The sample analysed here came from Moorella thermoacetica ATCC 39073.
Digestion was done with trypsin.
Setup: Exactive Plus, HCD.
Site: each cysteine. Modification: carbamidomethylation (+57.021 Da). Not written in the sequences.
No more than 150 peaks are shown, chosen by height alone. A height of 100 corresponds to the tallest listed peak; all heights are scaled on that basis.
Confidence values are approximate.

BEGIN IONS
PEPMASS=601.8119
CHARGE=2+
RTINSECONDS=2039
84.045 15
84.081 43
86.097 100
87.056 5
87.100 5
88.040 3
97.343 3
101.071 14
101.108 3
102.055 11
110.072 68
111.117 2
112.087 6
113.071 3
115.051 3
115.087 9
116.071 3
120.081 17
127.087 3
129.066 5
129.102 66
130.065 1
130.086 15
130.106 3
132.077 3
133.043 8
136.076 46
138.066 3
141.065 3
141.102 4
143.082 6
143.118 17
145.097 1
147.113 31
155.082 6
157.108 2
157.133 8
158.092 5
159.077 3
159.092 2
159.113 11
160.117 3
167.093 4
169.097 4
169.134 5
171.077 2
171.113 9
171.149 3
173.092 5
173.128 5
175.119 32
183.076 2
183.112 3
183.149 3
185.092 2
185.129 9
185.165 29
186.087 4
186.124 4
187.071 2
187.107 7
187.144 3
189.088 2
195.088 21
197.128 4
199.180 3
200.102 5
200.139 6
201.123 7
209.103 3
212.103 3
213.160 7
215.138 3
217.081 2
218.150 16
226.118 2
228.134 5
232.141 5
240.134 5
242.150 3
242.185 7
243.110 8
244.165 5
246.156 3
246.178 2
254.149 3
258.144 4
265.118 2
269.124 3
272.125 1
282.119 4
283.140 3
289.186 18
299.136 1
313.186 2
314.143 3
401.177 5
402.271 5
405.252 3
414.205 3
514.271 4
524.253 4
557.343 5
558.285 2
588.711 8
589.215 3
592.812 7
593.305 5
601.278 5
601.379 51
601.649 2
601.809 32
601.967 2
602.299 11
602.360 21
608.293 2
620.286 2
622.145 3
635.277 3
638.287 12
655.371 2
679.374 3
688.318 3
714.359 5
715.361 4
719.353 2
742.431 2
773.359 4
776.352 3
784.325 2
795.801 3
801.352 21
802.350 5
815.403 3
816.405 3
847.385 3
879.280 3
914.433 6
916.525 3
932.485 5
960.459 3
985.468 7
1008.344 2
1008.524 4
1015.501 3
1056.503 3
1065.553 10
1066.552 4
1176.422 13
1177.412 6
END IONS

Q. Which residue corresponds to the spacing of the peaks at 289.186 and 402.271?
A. Here the gap is 113.085, a match for leucine or isoleucine (L/I) with its residue mass of 113.084.

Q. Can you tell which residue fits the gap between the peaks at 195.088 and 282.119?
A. Gap of 87.031 observed, consistent with residue mass 87.032 for serine (S).

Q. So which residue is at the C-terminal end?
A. That is lysine (K).

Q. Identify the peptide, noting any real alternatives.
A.
1) HGSLENYIAAK (prob. 99%)

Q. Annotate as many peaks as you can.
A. 84.045 immonium E-H2O, 84.081 immonium K-NH3, 86.097 immonium L/I, 87.056 immonium N, 87.100 immonium L/I isotope, 101.108 immonium K, 102.055 immonium E, 110.072 immonium H, 115.087 internal-AA-CO, 129.102 y1-H2O, 130.086 y1-NH3, 130.106 y1-H2O isotope, 136.076 immonium Y, 143.082 internal-AA, 147.113 y1, 157.133 internal-IA-CO, 167.093 a2, 185.129 internal-IA, 195.088 b2, 200.139 y2-H2O, 201.123 y2-NH3, 218.150 y2, 240.134 internal-GSL-H2O, 258.144 internal-GSL, 282.119 b3, 289.186 y3, 401.177 b7++, 402.271 y4, 524.253 b5, 592.812 parent-H2O++, 593.305 parent-NH3++, 601.809 parent++, 620.286 b6-H2O, 638.287 b6, 679.374 y6, 773.359 a7, 784.325 b7-NH3, 801.352 b7, 802.350 b7 isotope, 914.433 b8, 985.468 b9, 1008.524 y9, 1056.503 b10, 1065.553 y10, 1066.552 y10 isotope

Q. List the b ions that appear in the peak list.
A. b2, b3, b5, b6, b7, b8, b9 and b10.

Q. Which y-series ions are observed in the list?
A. y1, y2, y3, y4, y6, y9 and y10.

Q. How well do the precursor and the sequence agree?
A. +0.1 ppm, based on a calculated m/z of 601.8118.